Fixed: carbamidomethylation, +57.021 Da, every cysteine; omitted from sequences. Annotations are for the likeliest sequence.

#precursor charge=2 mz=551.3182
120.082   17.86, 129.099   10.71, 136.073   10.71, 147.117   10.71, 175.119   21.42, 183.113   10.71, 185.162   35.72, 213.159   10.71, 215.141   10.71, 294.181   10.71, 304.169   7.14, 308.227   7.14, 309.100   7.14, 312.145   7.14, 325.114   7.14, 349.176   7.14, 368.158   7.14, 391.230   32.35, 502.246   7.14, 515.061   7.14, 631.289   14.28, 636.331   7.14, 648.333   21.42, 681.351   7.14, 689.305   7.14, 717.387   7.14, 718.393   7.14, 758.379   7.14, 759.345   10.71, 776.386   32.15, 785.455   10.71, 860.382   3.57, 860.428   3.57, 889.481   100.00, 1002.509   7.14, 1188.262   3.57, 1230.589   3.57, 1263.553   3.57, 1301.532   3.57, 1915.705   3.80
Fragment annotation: 294.181 = y2 +FK | 391.230 = y3 +P | 648.333 = y5 +QE | 776.386 = y6 +Q | 889.481 = y7 +L | 213.159 = b2 +VL | 758.379 = y6-H2O | 185.162 = a2 | 120.082 = immonium F
First choice: VLLQQEPFK, 0.99
Theoretical neutral mass: 1100.6230 Da
Precursor error: -1.0 ppm
Backbone bonds with an ion: 5 of 8
Measured neutral mass: 1100.622 Da
Order taken from the database: V1-L2, Q5-E6, F8-K9

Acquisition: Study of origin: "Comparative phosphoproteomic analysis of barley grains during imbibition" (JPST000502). The study asks how after-ripening, which reduces grain dormancy, changes phosphosignaling in barley embryos during water imbibition. Freshly harvested and after-ripened half-grains were imbibed for 0, 1, 3 and 10 h, and the phosphoproteomes of the dissected embryos were compared. Sample conditions: organism: Hordeum vulgare; strain: Golden Promise; material: embryo; extract: phosphopeptide enrichment (HAMMOC, titania). The enzyme used for digestion was trypsin. Recorded on TripleTOF 5600.